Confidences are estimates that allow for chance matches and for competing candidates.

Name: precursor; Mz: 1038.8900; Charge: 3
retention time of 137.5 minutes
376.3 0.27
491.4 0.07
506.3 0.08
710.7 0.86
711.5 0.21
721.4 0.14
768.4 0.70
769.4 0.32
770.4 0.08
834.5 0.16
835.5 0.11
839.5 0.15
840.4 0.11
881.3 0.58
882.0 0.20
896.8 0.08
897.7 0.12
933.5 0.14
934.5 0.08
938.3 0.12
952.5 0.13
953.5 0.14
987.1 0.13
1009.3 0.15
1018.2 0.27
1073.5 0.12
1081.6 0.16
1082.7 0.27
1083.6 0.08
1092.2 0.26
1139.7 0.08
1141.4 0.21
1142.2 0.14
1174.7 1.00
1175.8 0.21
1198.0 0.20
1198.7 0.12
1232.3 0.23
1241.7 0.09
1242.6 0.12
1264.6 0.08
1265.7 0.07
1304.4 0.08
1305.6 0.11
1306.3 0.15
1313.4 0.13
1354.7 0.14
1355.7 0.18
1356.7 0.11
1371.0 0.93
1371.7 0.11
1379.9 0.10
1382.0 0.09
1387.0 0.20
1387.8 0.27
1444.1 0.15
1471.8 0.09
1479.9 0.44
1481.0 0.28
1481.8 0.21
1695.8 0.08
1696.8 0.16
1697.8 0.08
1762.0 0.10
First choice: [TMT6plex]-LYFDALEC[Carbamidomethyl]LPEDK[TMT6plex]EVLTEDK[TMT6plex], probability 0.99
Theoretical neutral mass: 3113.6451 Da
Intensity explained: 37%
Backbone bonds with an ion: 14 of 19
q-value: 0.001
From protein: Ubiquitin-like modifier-activating enzyme 1 (UBA1, P22314)
Taxon: Homo sapiens
Observed mass: 3113.648 Da
Residues whose order the peaks leave open: F3-D4, P10-D12, K13-E14, T17-E18
Peak assignments:
| m/z | ion |
|---|---|
| 376.3 | y1 |
| 491.4 | y2 |
| 506.3 | b2 |
| 710.7 | y8++ |
| 721.4 | y4 |
| 768.4 | b4 |
| 769.4 | b4 13C |
| 834.5 | y5 |
| 835.5 | y5 13C |
| 839.5 | b5 |
| 881.3 | y11++ |
| 933.5 | y6 |
| 952.5 | b6 |
| 1081.6 | b7 |
| 1141.4 | b15++ |
| 1198.0 | b16++ |
| 1241.7 | b8 |
| 1305.6 | y18++ |
| 1354.7 | b9 |
| 1387.0 | y19++ |
| 1695.8 | b12 |

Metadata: Species: Homo sapiens. Sample conditions: fraction: 5. Enzyme used for proteolysis: trypsin. Instrument and fragmentation method: Orbitrap Fusion Lumos, CID. Expect fragment mass errors of up to 0.5 m/z.